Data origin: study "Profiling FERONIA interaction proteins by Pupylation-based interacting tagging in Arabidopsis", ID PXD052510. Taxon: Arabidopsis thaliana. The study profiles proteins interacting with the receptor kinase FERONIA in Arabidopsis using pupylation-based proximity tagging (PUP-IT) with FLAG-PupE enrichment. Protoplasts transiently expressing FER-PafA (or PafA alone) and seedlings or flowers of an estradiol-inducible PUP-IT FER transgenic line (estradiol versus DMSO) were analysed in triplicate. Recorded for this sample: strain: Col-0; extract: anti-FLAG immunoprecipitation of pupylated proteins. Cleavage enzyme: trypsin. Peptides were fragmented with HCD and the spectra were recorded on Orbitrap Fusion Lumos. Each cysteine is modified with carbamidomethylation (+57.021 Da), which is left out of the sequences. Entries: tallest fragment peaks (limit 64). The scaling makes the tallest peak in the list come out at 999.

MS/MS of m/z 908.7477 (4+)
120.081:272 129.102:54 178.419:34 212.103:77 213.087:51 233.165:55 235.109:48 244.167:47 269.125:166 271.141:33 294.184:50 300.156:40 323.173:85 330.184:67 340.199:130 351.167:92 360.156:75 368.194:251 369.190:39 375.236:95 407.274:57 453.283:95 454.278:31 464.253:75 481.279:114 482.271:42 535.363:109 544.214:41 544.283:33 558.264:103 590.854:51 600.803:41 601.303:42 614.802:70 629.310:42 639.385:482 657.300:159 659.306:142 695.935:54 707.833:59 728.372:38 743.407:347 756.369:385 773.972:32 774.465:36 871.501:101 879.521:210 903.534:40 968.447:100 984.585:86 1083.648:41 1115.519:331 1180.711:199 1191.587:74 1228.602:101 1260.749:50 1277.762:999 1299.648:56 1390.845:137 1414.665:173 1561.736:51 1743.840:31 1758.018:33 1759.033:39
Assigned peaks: y_3 375.236, y_7 743.407, y_8 871.501, y_9 984.585, y_10 1083.648, y_11 1180.711, y_11^2+ 590.854, y_12 1277.762, y_12^2+ 639.385, y_13 1390.845, y_13^2+ 695.935, y_15^2+ 773.972, y_17 1758.018, y_17^2+ 879.521, b_2 235.109, b_5 544.214, b_6 657.300, b_7 756.369, b_9 968.447, b_10 1115.519, b_10^2+ 558.264, b_11 1228.602, b_11^2+ 614.802, b_12 1299.648, b_13 1414.665, b_13^2+ 707.833, b_14 1561.736, y_12-NH3 1260.749, b_16-H2O 1743.840, a_7 728.372, int PN 212.103, int PD 213.087, int PNG 269.125, int NGV 271.141, int PPV 294.184, int IAD 300.156, int PDF 360.156, int PNGV 368.194, int PNGVL 481.279, int PPVLK 535.363, int PDFIAD 659.306, Imm-F 120.081, y_17 M+1 1759.033
Putative peptide: FSDGHIVPDFIADFISIPNGVLPPVLKPGVDISR 0.99
PTMs: none
Formula: C170H263N41O47
Calculated mass: 3630.9450 Da
Mass error: +4.6 ppm
Share of listed intensity explained: 83%